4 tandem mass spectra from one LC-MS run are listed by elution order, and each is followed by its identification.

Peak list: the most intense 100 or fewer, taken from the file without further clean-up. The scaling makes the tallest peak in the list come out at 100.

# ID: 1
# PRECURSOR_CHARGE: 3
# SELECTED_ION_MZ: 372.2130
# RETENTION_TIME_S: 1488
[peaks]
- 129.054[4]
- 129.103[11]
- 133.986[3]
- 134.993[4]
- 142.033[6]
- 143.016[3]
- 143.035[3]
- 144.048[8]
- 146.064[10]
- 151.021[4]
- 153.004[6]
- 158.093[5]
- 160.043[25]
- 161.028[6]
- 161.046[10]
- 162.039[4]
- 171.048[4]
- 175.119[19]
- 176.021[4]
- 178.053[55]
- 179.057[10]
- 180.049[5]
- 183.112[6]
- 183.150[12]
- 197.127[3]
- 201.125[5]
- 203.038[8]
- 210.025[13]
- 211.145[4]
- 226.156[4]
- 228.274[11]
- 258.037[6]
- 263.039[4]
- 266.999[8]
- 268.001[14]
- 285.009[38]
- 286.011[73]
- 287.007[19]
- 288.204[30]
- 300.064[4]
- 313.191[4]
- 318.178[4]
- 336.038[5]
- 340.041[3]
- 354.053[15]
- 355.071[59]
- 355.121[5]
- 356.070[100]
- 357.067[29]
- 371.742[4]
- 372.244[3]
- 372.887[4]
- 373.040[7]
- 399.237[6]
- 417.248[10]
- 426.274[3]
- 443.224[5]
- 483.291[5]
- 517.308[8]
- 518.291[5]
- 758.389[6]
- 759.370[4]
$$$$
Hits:
1. KPLSGNTELR (0.90)
Theoretical neutral mass: 1113.6142 Da | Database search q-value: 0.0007
Assigned peaks: 158.09 [y1-NH3+] | 175.12 [y1+] | 226.16 [b2+] | 288.20 [y2+] | 399.24 [y3-H2O+] | 417.25 [y3+] | 426.27 [b4+] | 483.29 [b5+] | 518.29 [y4+] | 758.39 [y7-H2O+] | 759.37 [y7-NH3+]

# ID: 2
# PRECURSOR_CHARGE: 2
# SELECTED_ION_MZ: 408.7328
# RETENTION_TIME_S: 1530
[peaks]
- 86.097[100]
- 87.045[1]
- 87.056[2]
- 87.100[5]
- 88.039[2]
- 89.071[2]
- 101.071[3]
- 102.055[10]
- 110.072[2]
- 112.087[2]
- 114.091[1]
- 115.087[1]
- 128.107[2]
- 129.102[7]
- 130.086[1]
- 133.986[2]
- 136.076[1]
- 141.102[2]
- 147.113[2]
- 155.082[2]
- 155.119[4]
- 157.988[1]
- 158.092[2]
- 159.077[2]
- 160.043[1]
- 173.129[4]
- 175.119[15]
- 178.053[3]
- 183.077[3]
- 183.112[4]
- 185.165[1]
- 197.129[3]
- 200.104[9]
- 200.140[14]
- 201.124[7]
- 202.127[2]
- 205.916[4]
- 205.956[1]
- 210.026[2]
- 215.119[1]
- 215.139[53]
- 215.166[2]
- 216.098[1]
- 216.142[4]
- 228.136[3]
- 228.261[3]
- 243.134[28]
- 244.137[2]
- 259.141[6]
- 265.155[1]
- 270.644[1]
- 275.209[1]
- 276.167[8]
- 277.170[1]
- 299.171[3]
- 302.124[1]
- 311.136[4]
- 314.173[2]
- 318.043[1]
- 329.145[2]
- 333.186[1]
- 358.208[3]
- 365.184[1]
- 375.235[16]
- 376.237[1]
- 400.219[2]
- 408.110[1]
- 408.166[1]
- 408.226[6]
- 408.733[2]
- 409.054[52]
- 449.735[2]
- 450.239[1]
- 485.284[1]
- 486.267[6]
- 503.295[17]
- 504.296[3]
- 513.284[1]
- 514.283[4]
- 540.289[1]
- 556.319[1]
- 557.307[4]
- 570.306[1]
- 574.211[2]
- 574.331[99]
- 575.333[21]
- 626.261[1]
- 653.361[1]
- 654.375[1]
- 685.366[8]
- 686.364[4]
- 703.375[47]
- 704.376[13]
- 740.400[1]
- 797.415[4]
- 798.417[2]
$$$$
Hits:
1. LEAQVTR (0.99)
Theoretical neutral mass: 815.4501 Da | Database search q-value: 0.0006
Assigned peaks: 86.10 [imm. L/I] | 87.10 [imm. L/I iso1] | 101.07 [imm. Q] | 102.06 [imm. E] | 112.09 [imm. R-NH3] | 158.09 [y1-NH3+] | 173.13 [int VT-CO] | 175.12 [y1+] | 183.11 [int VT-H2O] | 200.10 [int AQ] | 200.14 [int QV-CO] | 201.12 [int VT] | 202.13 [int VT iso1] | 215.14 [a2+] | 216.14 [a2+ iso1] | 228.14 [int QV] | 243.13 [b2+] | 244.14 [b2+ iso1] | 259.14 [y2-NH3+] | 276.17 [y2+] | 277.17 [y2+ iso1] | 299.17 [int AQV] | 311.14 [int EAQ-H2O] | 314.17 [b3+] | 329.15 [int EAQ] | 358.21 [y3-NH3+] | 375.24 [y3+] | 376.24 [y3+ iso1] | 400.22 [precursor-NH3++] | 408.73 [precursor++] | 485.28 [y4-H2O+] | 486.27 [y4-NH3+] | 503.30 [y4+] | 504.30 [y4+ iso1] | 556.32 [y5-H2O+] | 557.31 [y5-NH3+] | 574.33 [y5+] | 575.33 [y5+ iso1] | 685.37 [y6-H2O+] | 686.36 [y6-H2O+ iso1] | 703.38 [y6+] | 704.38 [y6+ iso1]

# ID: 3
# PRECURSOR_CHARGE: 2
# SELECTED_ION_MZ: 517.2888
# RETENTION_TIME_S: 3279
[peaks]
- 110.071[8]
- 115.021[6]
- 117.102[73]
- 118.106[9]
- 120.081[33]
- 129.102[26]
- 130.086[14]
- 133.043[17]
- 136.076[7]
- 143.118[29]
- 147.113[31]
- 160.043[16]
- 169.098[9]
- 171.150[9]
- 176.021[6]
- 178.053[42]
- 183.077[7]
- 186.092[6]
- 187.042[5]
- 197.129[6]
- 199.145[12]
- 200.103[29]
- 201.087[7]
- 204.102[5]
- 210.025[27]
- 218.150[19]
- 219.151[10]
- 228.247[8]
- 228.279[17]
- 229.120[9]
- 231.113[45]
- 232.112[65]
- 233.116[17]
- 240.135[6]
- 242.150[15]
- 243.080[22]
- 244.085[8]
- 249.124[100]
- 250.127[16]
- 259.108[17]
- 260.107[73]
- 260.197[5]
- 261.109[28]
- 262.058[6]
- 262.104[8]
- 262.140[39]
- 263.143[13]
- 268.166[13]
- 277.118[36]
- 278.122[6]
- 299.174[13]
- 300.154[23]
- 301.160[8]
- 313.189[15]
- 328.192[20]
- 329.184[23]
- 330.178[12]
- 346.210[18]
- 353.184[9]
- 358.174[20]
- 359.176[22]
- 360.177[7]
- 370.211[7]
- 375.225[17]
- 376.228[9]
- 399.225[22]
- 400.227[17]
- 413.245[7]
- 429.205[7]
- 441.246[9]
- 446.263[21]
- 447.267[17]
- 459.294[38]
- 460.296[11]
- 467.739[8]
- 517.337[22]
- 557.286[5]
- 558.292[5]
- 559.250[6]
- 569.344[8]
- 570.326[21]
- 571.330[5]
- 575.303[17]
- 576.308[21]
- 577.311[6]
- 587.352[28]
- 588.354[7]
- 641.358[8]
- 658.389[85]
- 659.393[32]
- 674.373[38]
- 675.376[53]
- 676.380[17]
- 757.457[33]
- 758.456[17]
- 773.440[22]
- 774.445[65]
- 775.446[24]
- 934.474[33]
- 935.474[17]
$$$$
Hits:
1. EFVAQLQAK (0.99)
Theoretical neutral mass: 1032.5604 Da | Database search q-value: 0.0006
Assigned peaks: 120.08 [imm. F] | 129.10 [y1-H2O+] | 130.09 [y1-NH3+] | 147.11 [y1+] | 218.15 [y2+] | 249.12 [a2+] | 250.13 [a2+ iso1] | 259.11 [b2-H2O+] | 277.12 [b2+] | 278.12 [b2+ iso1] | 299.17 [int VAQ] | 313.19 [int AQL] | 329.18 [y3-NH3+] | 346.21 [y3+] | 358.17 [b3-H2O+] | 370.21 [int QLQ] | 441.25 [int AQLQ] | 459.29 [y4+] | 460.30 [y4+ iso1] | 570.33 [y5-NH3+] | 571.33 [y5-NH3+ iso1] | 587.35 [y5+] | 588.35 [y5+ iso1] | 641.36 [y6-NH3+] | 658.39 [y6+] | 659.39 [y6+ iso1] | 757.46 [y7+] | 758.46 [y7+ iso1]

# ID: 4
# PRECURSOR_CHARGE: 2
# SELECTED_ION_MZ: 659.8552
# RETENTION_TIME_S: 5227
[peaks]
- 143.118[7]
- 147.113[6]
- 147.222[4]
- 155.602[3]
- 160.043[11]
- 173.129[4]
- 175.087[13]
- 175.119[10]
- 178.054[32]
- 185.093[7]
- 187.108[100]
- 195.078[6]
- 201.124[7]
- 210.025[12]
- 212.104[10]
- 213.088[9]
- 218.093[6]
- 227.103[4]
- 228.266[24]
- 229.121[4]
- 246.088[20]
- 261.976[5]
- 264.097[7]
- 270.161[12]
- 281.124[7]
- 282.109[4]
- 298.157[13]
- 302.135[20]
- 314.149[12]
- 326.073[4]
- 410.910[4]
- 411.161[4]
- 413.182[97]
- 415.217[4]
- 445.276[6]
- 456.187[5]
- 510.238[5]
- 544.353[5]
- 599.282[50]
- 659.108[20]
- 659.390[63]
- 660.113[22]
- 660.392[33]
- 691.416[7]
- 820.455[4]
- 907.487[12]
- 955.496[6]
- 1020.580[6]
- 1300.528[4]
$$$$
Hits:
1. NPSLSEFVGQIK (0.90)
Theoretical neutral mass: 1317.6929 Da | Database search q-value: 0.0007
Assigned peaks: 147.11 [y1+] | 195.08 [b2-NH3+] | 212.10 [b2+] | 281.12 [b3-H2O+] | 282.11 [b3-NH3+] | 445.28 [y4+] | 544.35 [y5+] | 691.42 [y6+] | 820.46 [y7+] | 907.49 [y8+] | 1020.58 [y9+]

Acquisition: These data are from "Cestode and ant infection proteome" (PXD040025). Sample: Temnothorax nylanderi. Digestion of the proteins employed trypsin. Which instrument and fragmentation? Q Exactive HF and HCD.